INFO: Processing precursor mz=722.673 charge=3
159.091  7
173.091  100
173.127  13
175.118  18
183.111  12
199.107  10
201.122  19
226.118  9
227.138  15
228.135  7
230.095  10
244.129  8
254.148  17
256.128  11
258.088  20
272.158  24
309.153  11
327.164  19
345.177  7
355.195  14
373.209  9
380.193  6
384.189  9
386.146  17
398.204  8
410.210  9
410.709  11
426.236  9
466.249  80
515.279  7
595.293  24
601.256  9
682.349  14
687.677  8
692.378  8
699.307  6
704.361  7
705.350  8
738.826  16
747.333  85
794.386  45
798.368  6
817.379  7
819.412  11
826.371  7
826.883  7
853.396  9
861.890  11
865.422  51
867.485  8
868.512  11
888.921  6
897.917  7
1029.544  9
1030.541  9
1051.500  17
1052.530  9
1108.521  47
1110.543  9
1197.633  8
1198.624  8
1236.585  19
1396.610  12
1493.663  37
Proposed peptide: TAVTAAGTPC[Carbamidomethyl]QGWAAQEPH[Carbamidomethyl]R (0.75)
Neutral mass: 2164.997 Da
Annotated peaks: 175.118 (y(1)), 466.249 (y(3)), 595.293 (y(4)), 794.386 (y(6)), 865.422 (y(7)), 1051.500 (y(8)), 1108.521 (y(9)), 1236.585 (y(10)), 1396.610 (y(11)), 1493.663 (y(12)), 747.333 (y(12)++), 826.371 (y(14)++), 861.890 (y(15)++), 173.091 (b(2)), 272.158 (b(3)), 373.209 (b(4)), 515.279 (b(6)), 738.826 (y(12)-NH3++), 254.148 (b(3)-H2O), 355.195 (b(4)-H2O), 426.236 (b(5)-H2O), 173.127 (int. VT-CO), 183.111 (int. VT-H2O), 199.107 (int. TP), 201.122 (int. VT), 226.118 (int. TAA-H2O), 230.095 (int. PC[Carbamidomethyl]-CO), 244.129 (int. TAA), 256.128 (int. GTP), 258.088 (int. PC[Carbamidomethyl]), 327.164 (int. AGTP), 386.146 (int. PC[Carbamidomethyl]Q), 159.091 (imm(W))

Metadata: The digest was prepared with trypsin. Data were collected with HCD fragmentation on Q Exactive.